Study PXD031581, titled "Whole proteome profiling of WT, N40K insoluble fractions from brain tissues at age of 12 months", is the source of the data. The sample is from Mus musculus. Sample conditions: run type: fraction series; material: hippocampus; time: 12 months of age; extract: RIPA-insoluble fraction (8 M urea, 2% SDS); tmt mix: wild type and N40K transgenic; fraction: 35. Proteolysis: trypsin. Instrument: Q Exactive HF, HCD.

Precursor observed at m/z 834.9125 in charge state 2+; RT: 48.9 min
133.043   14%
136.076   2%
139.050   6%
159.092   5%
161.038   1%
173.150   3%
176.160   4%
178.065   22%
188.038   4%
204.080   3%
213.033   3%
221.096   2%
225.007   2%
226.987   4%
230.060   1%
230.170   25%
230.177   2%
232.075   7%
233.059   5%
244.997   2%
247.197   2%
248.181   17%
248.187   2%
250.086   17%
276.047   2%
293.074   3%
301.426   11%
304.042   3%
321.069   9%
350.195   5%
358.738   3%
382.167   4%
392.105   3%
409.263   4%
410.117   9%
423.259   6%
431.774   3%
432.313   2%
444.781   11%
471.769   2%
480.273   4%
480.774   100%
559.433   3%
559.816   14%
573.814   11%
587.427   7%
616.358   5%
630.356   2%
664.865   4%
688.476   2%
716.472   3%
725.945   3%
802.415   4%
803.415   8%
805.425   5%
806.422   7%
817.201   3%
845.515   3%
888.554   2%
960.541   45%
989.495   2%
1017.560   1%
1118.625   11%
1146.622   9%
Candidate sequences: {"[TMT6plex]-K[TMT6plex]EEDWIC[Carbamidomethyl]C[Carbamidomethyl]A": 0.99}
PTMs: a TMT 6/10/11-plex tag on the N-terminus, a TMT 6/10/11-plex tag on K1, carbamidomethylation on C7 and carbamidomethylation on C8
Monoisotopic mass: 1667.8053 Da
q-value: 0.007
Protein match: Myelin-associated oligodendrocyte basic protein (Mobp, Q9D2P8)
Position in protein: 56-64
Observed mass: 1667.810 Da
Specificity: one end was not made by the enzyme
Order not shown by the fragments: C8-A9
Fragment annotation:
b4(2+)	480.774
b4	960.541
whole tag	230.170
y2	250.086
immonium C(cam)	133.043
b5(2+)	573.814
a5	1118.625
b5	1146.622
C[Carbamidomethyl]C[Carbamidomethyl] internal	321.069
y3	410.117
b1	587.427
y2-H2O	232.075
immonium W	159.092
y3-H2O	392.105
a1	559.433
b3	845.515
b2	716.472
C[Carbamidomethyl]C[Carbamidomethyl]-CO internal	293.074
b4-H2O(2+)	471.769
b6(2+)	630.356
a2	688.476